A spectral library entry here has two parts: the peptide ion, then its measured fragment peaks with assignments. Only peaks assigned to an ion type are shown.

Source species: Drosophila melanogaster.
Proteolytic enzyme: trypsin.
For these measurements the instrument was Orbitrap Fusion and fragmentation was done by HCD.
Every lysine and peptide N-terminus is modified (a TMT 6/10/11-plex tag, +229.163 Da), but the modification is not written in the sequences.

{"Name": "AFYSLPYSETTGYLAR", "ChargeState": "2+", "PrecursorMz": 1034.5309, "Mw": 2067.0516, "mz": [136.075, 175.119, 229.129, 230.169, 233.128, 246.155, 261.122, 273.212, 301.206, 330.144, 348.154, 420.279, 448.274, 477.196, 579.323, 583.342, 611.337, 670.375, 680.359, 698.369, 781.417, 783.458, 793.442, 811.453, 997.492, 1257.607, 1258.610, 1370.690, 1371.693, 1457.723, 1458.726, 1620.785, 1621.789], "relInt": [0.123, 0.368, 0.076, 0.840, 0.112, 0.069, 0.093, 0.423, 0.864, 0.070, 0.083, 0.279, 0.739, 0.105, 0.104, 0.270, 0.550, 0.201, 0.269, 1.000, 0.217, 0.238, 0.175, 0.622, 0.116, 0.699, 0.769, 0.113, 0.141, 0.158, 0.232, 0.085, 0.160], "assignment": ["imm. Y", "y1+", "y2-NH3+", "intact tag", "internal PY-CO", "y2+", "internal PY", "a1+", "b1+", "internal PYS-H2O", "internal PYS", "a2+", "b2+", "internal PYSE", "y5+", "a3+", "b3+", "a4+", "b4-H2O+", "b4+", "y7+", "a5+", "b5-H2O+", "b5+", "y9+", "y11+", "y11+ isotope", "y12+", "y12+ isotope", "y13+", "y13+ isotope", "y14+", "y14+ isotope"]}
Match confidence: confident, 99%

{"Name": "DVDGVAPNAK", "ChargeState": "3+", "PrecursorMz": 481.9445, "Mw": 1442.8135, "mz": [184.108, 212.103, 230.170, 283.140, 321.195, 329.708, 345.197, 376.276, 416.271, 444.266, 447.313, 544.330, 559.293, 561.356, 588.320, 616.315, 641.383, 658.410, 687.389, 715.384, 729.447, 758.426, 786.421], "relInt": [0.051, 0.149, 0.211, 0.033, 0.136, 0.194, 0.154, 0.307, 0.054, 0.091, 0.418, 0.220, 0.396, 0.590, 0.021, 1.000, 0.048, 0.343, 0.433, 0.514, 0.019, 0.042, 0.178], "assignment": ["internal PN-CO", "internal PN", "intact tag", "internal APN", "y4-NH3++", "y4++", "b1+", "y1+", "a2+", "b2+", "y2+", "y3-NH3+", "b3+", "y3+", "a4+", "b4+", "y4-NH3+", "y4+", "a5+", "b5+", "y5+", "a6+", "b6+"]}
Match confidence: confident, 99%

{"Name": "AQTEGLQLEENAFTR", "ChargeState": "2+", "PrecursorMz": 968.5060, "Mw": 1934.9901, "mz": [158.092, 175.119, 230.170, 259.140, 273.212, 301.207, 401.270, 406.208, 423.235, 429.265, 494.271, 502.318, 530.313, 591.287, 608.314, 631.361, 659.355, 716.377, 737.357, 801.466, 829.461, 866.399, 957.519, 959.991, 979.483, 1070.602, 1107.542, 1199.646, 1277.647, 1406.687, 1507.734, 1635.793], "relInt": [0.076, 0.366, 1.000, 0.120, 0.300, 0.451, 0.132, 0.075, 0.073, 0.370, 0.080, 0.102, 0.180, 0.093, 0.291, 0.118, 0.283, 0.381, 0.250, 0.122, 0.318, 0.107, 0.444, 0.173, 0.145, 0.127, 0.124, 0.132, 0.337, 0.152, 0.175, 0.100], "assignment": ["y1-NH3+", "y1+", "intact tag", "y2-NH3+", "a1+", "b1+", "a2+", "y3-NH3+", "y3+", "b2+", "y4+", "a3+", "b3+", "y5-NH3+", "y5+", "a4+", "b4+", "b5+", "y6+", "a6+", "b6+", "y7+", "b7+", "parent-NH3++", "y8+", "b8+", "y9+", "b9+", "y11+", "y12+", "y13+", "y14+"]}
Match confidence: confident, 99%